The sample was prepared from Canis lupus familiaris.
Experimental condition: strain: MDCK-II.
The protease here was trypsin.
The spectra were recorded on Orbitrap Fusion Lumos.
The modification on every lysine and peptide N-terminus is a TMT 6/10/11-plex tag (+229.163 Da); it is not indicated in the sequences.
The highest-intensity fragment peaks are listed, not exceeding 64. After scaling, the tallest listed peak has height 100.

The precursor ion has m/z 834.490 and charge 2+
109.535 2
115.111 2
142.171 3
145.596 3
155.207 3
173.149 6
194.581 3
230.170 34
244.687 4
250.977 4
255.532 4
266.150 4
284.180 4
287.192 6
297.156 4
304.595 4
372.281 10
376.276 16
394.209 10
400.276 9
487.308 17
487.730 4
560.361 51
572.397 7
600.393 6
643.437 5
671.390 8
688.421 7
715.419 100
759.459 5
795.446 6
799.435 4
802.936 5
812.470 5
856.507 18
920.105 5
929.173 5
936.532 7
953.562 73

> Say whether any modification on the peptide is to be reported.
Negative.

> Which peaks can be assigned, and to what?
y1 +K (376.28), y3 +PS (560.36), y4 +Q (688.42), y5 +A (759.46), y6 +P (856.51), y7 +P (953.56), b1 +G (287.19), b2 +L (400.28), b3 +S (487.31), b4 +L (600.39), b5 +D (715.42), b6 +P (812.47), y4-NH3 (671.39), y7-NH3 (936.53), a2 (372.28), a4 (572.40), int(PPA) (266.15), int(PAQ) (297.16), int(PPAQ) (394.21), cleaved tag (230.17)

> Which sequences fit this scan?
1) GLSLDPPAQPSK, probability 99%